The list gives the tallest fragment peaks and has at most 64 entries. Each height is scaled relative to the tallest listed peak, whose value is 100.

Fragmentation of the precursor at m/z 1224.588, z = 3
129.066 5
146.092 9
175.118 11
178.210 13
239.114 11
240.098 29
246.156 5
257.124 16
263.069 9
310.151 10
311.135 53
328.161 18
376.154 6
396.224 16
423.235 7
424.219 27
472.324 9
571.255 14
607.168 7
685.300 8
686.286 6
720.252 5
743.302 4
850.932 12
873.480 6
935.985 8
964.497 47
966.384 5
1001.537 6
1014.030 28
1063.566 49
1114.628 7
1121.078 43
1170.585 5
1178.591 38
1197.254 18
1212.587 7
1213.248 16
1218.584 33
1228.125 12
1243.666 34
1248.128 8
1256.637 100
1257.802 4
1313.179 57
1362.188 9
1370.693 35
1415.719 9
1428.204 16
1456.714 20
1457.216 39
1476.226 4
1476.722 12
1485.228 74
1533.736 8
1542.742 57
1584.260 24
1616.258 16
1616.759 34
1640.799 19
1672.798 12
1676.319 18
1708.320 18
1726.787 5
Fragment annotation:
175.118 y1 +R
246.156 y2 +A
472.324 y4 +LL
873.480 y8
1001.537 y9 +Q
1114.628 y10 +L
1243.666 y11 +E
1415.719 y13 +GD
850.932 y15 2+ +RE
935.985 y17 2+ +GI
964.497 y18 2+ +G
1014.030 y19 2+ +V
1063.566 y20 2+ +V
1121.078 y21 2+ +D
1178.591 y22 2+ +D
1228.125 y23 2+ +V
1256.637 y24 2+ +G
1313.179 y25 2+ +I
1370.693 y26 2+ +D
1428.204 y27 2+ +D
1456.714 y28 2+ +G
1485.228 y29 2+ +G
1542.742 y30 2+ +D
1616.258 y31 2+ +M[Oxidation]
1672.798 y32 2+ +L
1708.320 y33 2+ +A
257.124 b2 +QQ
328.161 b3 +A
1248.128 y24-NH3 2+
1362.188 y26-NH3 2+
1476.226 y29-H2O 2+
1476.722 y29-NH3 2+
1533.736 y30-H2O 2+
1584.260 y31-CH4SO 2+
1640.799 y32-CH4SO 2+
1676.319 y33-CH4SO 2+
239.114 b2-H2O
240.098 b2-NH3
310.151 b3-H2O
311.135 b3-NH3
423.235 b4-H2O
424.219 b4-NH3
571.255 b5-NH3
685.300 b6-H2O
686.286 b6-NH3
743.302 b7-NH3
1218.584 precursor-H2O 3+
263.069 int(M[Oxidation]D)
376.154 int(LM[Oxidation]D)
1457.216 y28 2+ isotope
1616.759 y31 2+ isotope
Potential peptides:
1. QQALM[Oxidation]DGGDDIGVDDVVGGIREGDELQSNAELLAR (confidence 0.99)
Modified residues: oxidation on M5
Calculated monoisotopic mass: 3670.7381 Da
Cleavages seen: 26 of 34

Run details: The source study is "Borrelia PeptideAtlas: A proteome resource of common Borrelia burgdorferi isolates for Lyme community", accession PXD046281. The sample was prepared from Borreliella burgdorferi. Sample conditions: run type: fraction series; strain: B31-5A4; extract: total proteome, high pH reversed-phase fractionation; fraction: fraction 11.